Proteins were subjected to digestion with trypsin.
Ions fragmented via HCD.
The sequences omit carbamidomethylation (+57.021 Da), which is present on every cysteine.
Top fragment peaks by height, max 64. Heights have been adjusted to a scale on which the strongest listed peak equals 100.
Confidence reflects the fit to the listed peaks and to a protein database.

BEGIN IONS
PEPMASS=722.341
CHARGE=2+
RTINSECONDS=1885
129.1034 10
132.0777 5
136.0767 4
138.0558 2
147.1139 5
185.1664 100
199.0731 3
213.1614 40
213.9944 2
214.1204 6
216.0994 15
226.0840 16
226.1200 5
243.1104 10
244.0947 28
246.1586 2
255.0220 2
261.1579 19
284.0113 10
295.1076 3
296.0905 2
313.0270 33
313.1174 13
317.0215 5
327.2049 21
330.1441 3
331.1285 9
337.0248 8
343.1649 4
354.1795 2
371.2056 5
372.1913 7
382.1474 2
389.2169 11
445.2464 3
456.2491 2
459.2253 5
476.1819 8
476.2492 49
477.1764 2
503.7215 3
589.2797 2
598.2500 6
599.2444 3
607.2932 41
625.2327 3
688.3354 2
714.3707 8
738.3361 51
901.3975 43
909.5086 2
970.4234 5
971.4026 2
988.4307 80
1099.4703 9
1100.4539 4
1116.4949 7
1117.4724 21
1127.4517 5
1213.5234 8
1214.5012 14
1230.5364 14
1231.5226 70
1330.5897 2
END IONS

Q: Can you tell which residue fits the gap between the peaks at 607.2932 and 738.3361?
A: Spacing 131.0429 -> methionine (M), residue mass 131.0405.

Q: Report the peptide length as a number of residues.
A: It contains 12 residues.

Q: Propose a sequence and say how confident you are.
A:
* LVNQ[+0.9840]SYMMSQNK 99%

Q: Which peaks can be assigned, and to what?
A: 147.1139 (y1), 261.1579 (y2), 389.2169 (y3), 476.2492 (y4), 607.2932 (y5), 738.3361 (y6), 901.3975 (y7), 988.4307 (y8), 1117.4724 (y9), 1231.5226 (y10), 1330.5897 (y11), 213.1614 (b2), 327.2049 (b3), 456.2491 (b4), 129.1034 (y1-H2O), 371.2056 (y3-H2O), 372.1913 (y3-NH3), 459.2253 (y4-NH3), 589.2797 (y5-H2O), 970.4234 (y8-H2O), 971.4026 (y8-NH3), 1099.4703 (y9-H2O), 1100.4539 (y9-NH3), 1214.5012 (y10-NH3), 688.3354 (b6-H2O), 185.1664 (a2), 214.1204 (internal-VN), 216.0994 (internal-SQ), 243.1104 (internal-QN), 244.0947 (internal-NQ[+0.9840]), 313.1174 (internal-NQ[+0.9840]S-H2O), 330.1441 (internal-SQN), 331.1285 (internal-NQ[+0.9840]S), 343.1649 (internal-VNQ[+0.9840]), 382.1474 (internal-SYM), 136.0767 (immonium Y)

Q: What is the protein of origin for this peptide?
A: Zinc finger B-box domain-containing protein 1 (ZBBX, A8MT70), residues 75 to 86.

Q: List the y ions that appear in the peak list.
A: y1, y2, y3, y4, y5, y6, y7, y8, y9, y10 and y11.

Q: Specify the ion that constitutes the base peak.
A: Assignment for m/z 185.1664: a2, i.e. the first 2 residues (LV), charge 1+, minus CO.